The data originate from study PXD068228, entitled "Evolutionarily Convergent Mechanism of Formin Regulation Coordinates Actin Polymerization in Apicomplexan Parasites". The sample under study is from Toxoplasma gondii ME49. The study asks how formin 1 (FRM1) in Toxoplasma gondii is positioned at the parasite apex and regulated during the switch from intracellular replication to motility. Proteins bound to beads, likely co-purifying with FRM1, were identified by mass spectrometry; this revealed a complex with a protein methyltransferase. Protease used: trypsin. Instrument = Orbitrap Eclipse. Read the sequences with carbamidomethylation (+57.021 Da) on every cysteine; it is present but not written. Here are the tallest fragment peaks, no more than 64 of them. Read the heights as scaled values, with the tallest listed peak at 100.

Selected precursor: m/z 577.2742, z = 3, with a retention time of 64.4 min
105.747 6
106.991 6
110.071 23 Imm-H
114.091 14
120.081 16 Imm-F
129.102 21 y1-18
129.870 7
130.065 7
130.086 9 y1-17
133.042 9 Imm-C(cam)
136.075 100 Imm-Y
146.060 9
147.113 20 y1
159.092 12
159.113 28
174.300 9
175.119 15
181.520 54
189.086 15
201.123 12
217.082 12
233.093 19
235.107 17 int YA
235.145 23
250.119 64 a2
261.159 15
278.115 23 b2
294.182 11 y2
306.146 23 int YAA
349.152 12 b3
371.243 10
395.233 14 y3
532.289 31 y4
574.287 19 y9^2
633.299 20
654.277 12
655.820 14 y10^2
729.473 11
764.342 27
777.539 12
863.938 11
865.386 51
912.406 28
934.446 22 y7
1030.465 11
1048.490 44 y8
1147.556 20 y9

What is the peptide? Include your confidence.
NYAAYVNCEIHTFK (very strong, 99%)

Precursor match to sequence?
The theoretical value, m/z 577.2716, yields a relative error of +4.5 ppm.

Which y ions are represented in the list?
y1, y2, y3, y4, y7, y8, y9 and y10.